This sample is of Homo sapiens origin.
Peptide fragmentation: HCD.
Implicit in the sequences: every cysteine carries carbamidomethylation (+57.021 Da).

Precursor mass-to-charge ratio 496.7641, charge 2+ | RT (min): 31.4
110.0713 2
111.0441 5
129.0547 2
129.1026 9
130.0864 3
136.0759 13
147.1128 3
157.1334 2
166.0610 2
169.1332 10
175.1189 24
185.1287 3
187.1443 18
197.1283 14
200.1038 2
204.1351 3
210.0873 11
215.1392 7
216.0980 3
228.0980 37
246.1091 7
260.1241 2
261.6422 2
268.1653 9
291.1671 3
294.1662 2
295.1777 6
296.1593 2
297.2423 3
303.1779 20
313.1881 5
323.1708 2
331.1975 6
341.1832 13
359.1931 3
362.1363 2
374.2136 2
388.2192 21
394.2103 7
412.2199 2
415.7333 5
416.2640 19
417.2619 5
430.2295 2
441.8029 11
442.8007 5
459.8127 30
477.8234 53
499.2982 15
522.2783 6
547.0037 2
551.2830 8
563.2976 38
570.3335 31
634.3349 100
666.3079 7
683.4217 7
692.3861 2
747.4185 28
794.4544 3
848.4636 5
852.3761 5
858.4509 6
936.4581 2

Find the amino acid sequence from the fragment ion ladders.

For the precursor at m/z 496.7641 in charge state 2+, the neutral mass is 991.514 Da.

y series read C-terminus first; origin at water plus a proton (19.018):
y1 175.1189: +156.1011 = R
y2 303.1779: +128.0590 = Q
y3 416.2640: +113.0861 = L/I
y4 563.2976: +147.0336 = M(+15.99)
y5 634.3349: +71.0373 = A
y6 747.4185: +113.0836 = L/I
y7 848.4636: +101.0451 = T
How far from the last y ion to MH+? 144.06 = tentatively G + S, order unknown

Start at 1.007 (a proton) and follow the b series from the N-terminus:
b? 246.1091: +245.1018 = tentatively M + N, order unknown
b? 359.1931: +113.0840 = L/I
b? 430.2295: +71.0364 = A

The steps fix {144.06}TLAM[Oxidation]LQR, where a mass stands for residues that they leave open. Each L may be isoleucine.

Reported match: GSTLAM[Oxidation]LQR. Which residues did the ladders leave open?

Gap 144.06 -> GS (144.053)
Peptide mass: 991.512 Da (calculated).

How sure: very strong
Ions assigned: y1 175.1189 | y2 303.1779 | y3 416.2640 | y4 563.2976 | y5 634.3349 | y6 747.4185 | y6++ 374.2136 | y7 848.4636 | b3 246.1091 | b4 359.1931 | b5 430.2295 | y4-CH4SO 499.2982 | y5-CH4SO 570.3335 | y6-CH4SO 683.4217 | y7-H2O++ 415.7333 | b3-H2O 228.0980 | b4-H2O 341.1832 | b5-H2O 412.2199 | a4 331.1975 | LA-CO internal 157.1334 | LA internal 185.1287 | TL-CO internal 187.1443 | TL-H2O internal 197.1283 | TL internal 215.1392